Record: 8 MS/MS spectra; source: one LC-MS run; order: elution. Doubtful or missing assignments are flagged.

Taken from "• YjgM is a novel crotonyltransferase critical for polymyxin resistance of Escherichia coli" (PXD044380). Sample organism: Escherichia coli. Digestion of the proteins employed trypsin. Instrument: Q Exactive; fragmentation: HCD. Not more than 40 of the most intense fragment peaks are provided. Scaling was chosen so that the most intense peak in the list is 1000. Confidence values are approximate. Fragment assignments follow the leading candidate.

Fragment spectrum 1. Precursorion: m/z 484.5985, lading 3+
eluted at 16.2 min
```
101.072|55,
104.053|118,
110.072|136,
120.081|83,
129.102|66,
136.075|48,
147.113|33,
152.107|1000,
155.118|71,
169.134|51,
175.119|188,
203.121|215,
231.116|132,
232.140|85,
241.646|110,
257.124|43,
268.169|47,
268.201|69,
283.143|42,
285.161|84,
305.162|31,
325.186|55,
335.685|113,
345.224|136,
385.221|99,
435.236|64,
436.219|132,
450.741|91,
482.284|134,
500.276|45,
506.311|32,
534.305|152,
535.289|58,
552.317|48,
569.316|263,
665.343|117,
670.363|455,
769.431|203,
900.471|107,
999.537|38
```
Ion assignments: 670.363 y6 | 569.316 y5 | 203.121 int. VM-CO | 769.431 y7 | 175.119 y1 | 534.305 b5-H2O | 110.072 imm(H) | 345.224 y3 | 482.284 y4 | 436.219 b4-NH3 | 231.116 int. VM | 104.053 imm(M) | 665.343 b6-H2O | 335.685 y6++ | 241.646 y4++ | 900.471 y8 | 385.221 y7++ | 450.741 y8++ | 232.140 y2 | 285.161 y5++ | 435.236 b4-H2O | 535.289 b5-NH3 | 325.186 int. GAK[+68.0262] | 101.072 a1 | 552.317 b5 | 500.276 y9++ | 257.124 b3 | 999.537 y9
Peptide: QGAK[+68.0262]VMVTSHLGR
Reliability: strong
Other candidates: none
Share of listed intensity explained: 69% | Measured neutral mass: 1450.774 Da

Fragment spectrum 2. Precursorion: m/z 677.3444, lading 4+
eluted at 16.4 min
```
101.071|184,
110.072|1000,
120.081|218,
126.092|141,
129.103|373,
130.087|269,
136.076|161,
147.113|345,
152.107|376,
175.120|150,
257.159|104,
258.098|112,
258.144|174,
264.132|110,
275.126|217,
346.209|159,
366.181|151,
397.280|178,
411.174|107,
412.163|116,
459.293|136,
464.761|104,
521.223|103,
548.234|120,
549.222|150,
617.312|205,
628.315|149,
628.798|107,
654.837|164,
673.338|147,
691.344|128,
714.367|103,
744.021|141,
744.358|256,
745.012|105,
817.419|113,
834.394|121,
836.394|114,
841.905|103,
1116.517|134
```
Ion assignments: 110.072 imm(H) | 129.103 y1-H2O | 147.113 y1 | 130.087 y1-NH3 | 120.081 imm(F) | 275.126 int. HH | 101.071 a1 | 258.144 y2-NH3 | 654.837 b11-NH3++ | 136.076 imm(Y) | 346.209 y3 | 549.222 b4-NH3 | 673.338 b16+++ | 126.092 imm(K(ac)-NH3) | 459.293 y4 | 691.344 y11++ | 548.234 b4-H2O | 412.163 b3-NH3 | 264.132 a2 | 411.174 b3-H2O | 257.159 y2-H2O | 841.905 b14-H2O++ | 714.367 y18+++
Peptide: QYHHPLAIHLDHHTK[+42.0106]FDDIAQK
Reliability: very weak
Other candidates: none
Measured neutral mass: 2705.348 Da

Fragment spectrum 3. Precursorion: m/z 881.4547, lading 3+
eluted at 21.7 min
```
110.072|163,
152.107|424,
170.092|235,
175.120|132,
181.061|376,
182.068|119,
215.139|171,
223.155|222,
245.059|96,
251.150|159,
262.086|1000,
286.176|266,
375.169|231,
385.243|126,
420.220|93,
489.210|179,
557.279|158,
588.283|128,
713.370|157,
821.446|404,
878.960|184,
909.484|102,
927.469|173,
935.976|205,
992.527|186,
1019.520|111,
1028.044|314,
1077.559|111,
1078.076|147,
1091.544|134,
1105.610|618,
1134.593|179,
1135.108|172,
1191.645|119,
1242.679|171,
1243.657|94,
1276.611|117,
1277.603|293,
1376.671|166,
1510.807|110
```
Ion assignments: 262.086 b2 | 1105.610 y10 | 821.446 y15++ | 1028.044 y19++ | 375.169 b3 | 935.976 y17++ | 992.527 y18++ | 878.960 y16++ | 489.210 b4 | 1134.593 y21++ | 927.469 y17-NH3++ | 215.139 int. TL | 1242.679 y11 | 110.072 imm(H) | 557.279 y5 | 713.370 y7 | 175.120 y1 | 588.283 b5 | 1019.520 y19-NH3++ | 1077.559 y20++ | 909.484 y8 | 245.059 b2-NH3 | 420.220 y4
Peptide: NM[+15.9949]INVALNN[+0.9840]GTLQHPVK[+68.0262]GVHTGSR
Reliability: strong
Other candidates: none
Share of listed intensity explained: 62% | Measured neutral mass: 2641.342 Da

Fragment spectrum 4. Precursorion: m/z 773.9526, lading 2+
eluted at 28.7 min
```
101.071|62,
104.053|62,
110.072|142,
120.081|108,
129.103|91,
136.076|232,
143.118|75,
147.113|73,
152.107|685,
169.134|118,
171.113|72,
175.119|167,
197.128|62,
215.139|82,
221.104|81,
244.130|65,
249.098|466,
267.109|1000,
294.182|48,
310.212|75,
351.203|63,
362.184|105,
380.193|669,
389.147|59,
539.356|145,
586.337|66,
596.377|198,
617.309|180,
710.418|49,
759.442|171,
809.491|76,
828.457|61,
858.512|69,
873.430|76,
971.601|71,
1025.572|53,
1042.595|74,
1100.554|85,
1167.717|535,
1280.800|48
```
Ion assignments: 267.109 b2 | 380.193 b3 | 1167.717 y10 | 249.098 b2-H2O | 136.076 imm(Y) | 596.377 y5 | 759.442 y6 | 539.356 y4 | 110.072 imm(H) | 169.134 int. PV-CO | 362.184 b3-H2O | 129.103 y1-H2O | 310.212 int. IPV | 147.113 y1 | 971.601 y8 | 858.512 y7 | 351.203 int. GPK[+68.0262] | 197.128 int. PV | 294.182 int. PK[+68.0262] | 1280.800 y11
Peptide: EHIPVLVYGPK[+68.0262]VK
Reliability: strong
Other candidates: none
Share of listed intensity explained: 66% | Measured neutral mass: 1545.891 Da

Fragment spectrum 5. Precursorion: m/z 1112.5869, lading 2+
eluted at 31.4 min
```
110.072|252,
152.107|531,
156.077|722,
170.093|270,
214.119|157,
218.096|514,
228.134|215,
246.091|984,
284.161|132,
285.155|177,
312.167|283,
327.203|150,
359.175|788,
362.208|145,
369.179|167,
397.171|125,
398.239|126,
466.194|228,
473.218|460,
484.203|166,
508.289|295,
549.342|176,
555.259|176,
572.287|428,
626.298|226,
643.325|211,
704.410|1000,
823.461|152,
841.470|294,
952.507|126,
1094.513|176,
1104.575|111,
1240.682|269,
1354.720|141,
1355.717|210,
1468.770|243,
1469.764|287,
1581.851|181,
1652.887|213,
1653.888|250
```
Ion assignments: 704.410 y6 | 246.091 b2 | 359.175 b3 | 156.077 y1 | 218.096 a2 | 473.218 b4 | 572.287 b5 | 508.289 y4 | 841.470 y7 | 1469.764 y13 iso1 | 312.167 y3 | 1240.682 y11 | 110.072 imm(H) | 1653.888 y15 iso1 | 1468.770 y13 | 626.298 b6-NH3 | 228.134 int. IN | 1652.887 y15 | 643.325 b6 | 1355.717 y12 iso1 | 1581.851 y14 | 285.155 int. NVA | 549.342 int. PVK[+68.0262]GV | 555.259 b5-NH3 | 214.119 int. NV | 327.203 int. INV | 1354.720 y12 | 398.239 int. INVA | 952.507 y8-NH3
Peptide: NMINVALNNGTLQHPVK[+68.0262]GVH
Reliability: strong
Other candidates: none
Share of listed intensity explained: 81% | Measured neutral mass: 2223.159 Da

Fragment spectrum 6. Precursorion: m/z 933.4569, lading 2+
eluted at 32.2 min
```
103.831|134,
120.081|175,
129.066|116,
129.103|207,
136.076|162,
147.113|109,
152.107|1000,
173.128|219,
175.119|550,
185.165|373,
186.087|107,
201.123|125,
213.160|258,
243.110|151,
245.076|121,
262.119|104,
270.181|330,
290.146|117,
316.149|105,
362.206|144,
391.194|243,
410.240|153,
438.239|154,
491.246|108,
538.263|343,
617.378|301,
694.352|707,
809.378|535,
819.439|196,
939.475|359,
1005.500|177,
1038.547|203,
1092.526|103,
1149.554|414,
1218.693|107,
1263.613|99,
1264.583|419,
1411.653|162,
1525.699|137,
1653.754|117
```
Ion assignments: 694.352 y6 | 175.119 y1 | 809.378 y7 | 1264.583 y11 | 1149.554 y10 | 185.165 a2 | 538.263 y4 | 270.181 b3 | 213.160 b2 | 391.194 y3 | 1005.500 y8 | 120.081 imm(F) | 1411.653 y12 | 438.239 b5-NH3 | 243.110 int. GAN | 1525.699 y13 | 290.146 y2 | 1653.754 y15 | 129.066 int. GA | 186.087 int. AN | 262.119 int. NF | 1092.526 y9
Peptide: VLGANFDGSK[+68.0262]N[+0.9840]GVFTDR
Reliability: strong
Other candidates: none
Share of listed intensity explained: 60% | Measured neutral mass: 1864.899 Da

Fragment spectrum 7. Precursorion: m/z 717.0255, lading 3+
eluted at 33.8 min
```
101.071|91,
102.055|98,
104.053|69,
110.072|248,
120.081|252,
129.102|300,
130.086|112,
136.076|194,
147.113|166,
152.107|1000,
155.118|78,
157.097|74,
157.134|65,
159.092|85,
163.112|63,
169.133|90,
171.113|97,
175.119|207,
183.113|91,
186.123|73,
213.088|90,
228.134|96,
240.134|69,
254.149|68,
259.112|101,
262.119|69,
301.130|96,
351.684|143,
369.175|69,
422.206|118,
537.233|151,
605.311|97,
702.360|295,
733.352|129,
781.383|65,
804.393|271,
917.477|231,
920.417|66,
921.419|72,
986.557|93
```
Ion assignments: 129.102 y1-H2O | 804.393 y7 | 120.081 imm(F) | 917.477 y8 | 147.113 y1 | 537.233 y5 | 733.352 y6 | 422.206 y4 | 130.086 y1-NH3 | 101.071 imm(Q) | 921.419 b9 iso1 | 104.053 imm(M) | 369.175 int. K[+68.0262]DG | 920.417 b9
Peptide: VSGQTQFN[+0.9840]GVNVLAK[+68.0262]DGSMK
Reliability: very weak
Other candidates: none
Measured neutral mass: 2148.055 Da

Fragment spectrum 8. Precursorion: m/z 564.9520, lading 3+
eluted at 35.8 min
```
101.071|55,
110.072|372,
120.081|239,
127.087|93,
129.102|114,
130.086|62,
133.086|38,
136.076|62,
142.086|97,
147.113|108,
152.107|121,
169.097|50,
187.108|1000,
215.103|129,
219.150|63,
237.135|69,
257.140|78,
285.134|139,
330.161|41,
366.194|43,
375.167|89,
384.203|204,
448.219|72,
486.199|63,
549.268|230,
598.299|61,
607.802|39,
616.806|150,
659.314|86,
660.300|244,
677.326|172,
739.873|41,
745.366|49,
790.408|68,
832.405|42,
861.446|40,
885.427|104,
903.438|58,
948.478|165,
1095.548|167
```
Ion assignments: 187.108 a2 | 110.072 imm(H) | 660.300 y6-NH3 | 120.081 imm(F) | 549.268 y5 | 384.203 int. FVH | 677.326 y6 | 1095.548 y10 | 948.478 y9 | 616.806 y11++ | 285.134 int. HF | 215.103 b2 | 129.102 y1-H2O | 147.113 y1 | 885.427 b8-H2O | 659.314 y6-H2O | 257.140 int. HF-CO | 448.219 y4 | 237.135 int. VH | 790.408 y7 | 130.086 y1-NH3 | 598.299 b5 | 903.438 b8 | 101.071 imm(Q) | 745.366 b6 | 832.405 b7 | 330.161 y6-H2O++ | 739.873 y13++ | 861.446 y8 | 607.802 y11-H2O++
Peptide: DVFVHFSAIQTN[-17.0265]GFK
Reliability: moderate
Other candidates: none
Measured neutral mass: 1691.834 Da